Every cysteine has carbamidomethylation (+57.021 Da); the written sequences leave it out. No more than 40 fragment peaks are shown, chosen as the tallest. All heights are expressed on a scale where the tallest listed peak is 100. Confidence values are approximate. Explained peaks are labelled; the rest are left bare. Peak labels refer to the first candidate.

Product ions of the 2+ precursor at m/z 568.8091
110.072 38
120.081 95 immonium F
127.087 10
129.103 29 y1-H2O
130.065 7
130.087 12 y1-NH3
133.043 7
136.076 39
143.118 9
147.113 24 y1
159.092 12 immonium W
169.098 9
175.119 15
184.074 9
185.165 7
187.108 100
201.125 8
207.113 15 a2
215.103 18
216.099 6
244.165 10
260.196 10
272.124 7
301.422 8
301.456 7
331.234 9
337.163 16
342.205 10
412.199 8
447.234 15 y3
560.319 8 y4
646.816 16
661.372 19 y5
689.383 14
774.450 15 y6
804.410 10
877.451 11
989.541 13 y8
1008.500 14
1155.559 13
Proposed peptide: FSQITLNWK (secure, 99%)
Precursor mass error: +0.9 ppm
Matched intensity: 37%
Bond coverage: 6 of 8
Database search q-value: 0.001
Taxon: Danio rerio
Order not shown by the fragments: S2-Q3, N7-W8

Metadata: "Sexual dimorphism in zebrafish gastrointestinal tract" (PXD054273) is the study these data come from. This one is from Danio rerio. Enzyme used for proteolysis: trypsin. Spectra from Q Exactive HF, fragmentation method HCD.